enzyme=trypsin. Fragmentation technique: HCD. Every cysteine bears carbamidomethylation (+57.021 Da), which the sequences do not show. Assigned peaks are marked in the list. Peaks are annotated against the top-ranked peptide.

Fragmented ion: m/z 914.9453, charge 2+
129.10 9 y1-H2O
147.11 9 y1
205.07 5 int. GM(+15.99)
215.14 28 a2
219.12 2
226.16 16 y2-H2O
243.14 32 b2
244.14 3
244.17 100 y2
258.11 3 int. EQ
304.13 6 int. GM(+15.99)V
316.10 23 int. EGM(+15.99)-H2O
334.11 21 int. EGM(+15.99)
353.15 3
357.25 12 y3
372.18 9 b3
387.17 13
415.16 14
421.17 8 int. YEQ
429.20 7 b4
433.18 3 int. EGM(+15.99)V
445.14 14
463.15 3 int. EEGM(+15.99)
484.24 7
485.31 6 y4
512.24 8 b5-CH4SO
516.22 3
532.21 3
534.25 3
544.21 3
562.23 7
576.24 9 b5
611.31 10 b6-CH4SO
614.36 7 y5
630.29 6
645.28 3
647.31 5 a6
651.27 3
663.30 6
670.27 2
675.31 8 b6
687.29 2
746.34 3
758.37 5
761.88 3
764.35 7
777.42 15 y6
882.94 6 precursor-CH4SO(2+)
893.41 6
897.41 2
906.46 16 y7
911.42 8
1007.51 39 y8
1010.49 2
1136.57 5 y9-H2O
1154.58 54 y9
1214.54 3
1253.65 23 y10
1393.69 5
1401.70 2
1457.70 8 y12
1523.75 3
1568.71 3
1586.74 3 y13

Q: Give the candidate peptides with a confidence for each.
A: LEEGM(+15.99)VFTEYEQIPK, 0.99

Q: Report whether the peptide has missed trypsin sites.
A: No site was missed.

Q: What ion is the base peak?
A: The ion observed at m/z 244.17 is y2. It represents the last 2 residues (PK), charge 1+.

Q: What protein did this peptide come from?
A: Tyrosine-protein phosphatase non-receptor type 14 (PTPN14, Q15678), residues 904 to 918.